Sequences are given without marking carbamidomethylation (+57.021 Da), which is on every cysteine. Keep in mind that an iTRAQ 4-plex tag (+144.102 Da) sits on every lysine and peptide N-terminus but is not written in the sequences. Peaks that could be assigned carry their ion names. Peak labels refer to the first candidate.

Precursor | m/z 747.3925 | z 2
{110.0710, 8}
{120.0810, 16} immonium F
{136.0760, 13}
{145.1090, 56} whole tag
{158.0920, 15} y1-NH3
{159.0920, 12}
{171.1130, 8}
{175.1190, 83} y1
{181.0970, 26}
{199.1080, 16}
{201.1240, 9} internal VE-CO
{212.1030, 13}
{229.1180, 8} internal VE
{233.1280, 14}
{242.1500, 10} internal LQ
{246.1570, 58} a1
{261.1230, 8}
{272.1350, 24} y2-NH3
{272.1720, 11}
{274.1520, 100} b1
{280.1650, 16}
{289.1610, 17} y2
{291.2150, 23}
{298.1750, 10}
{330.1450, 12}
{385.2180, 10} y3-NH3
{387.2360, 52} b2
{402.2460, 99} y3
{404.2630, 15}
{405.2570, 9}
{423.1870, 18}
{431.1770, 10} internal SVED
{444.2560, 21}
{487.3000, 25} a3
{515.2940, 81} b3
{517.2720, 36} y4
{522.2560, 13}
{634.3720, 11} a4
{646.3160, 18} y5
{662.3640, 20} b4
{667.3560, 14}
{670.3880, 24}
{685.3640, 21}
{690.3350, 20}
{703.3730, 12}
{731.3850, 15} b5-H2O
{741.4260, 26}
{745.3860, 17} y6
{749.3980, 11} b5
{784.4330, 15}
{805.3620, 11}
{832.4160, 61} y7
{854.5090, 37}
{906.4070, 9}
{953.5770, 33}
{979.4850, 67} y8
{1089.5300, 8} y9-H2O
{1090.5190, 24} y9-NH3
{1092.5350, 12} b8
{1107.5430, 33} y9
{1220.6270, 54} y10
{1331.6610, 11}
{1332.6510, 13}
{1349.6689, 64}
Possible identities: {"ELQFSVEDINR": 0.99}
Mods: only the fixed ones
Formula: C62[13C]3H104N17[15N]O22
From protein: Ankyrin-1 (Ank1, Q02357)
Location: 1420-1430
Organism: Mus musculus
Observed mass: 1492.770 Da
Residues the ladder does not order: none

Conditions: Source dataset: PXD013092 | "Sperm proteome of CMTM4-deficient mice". Organism(s): Mus musculus. Peptides were produced with trypsin as the protease. Source instrument: Q Exactive.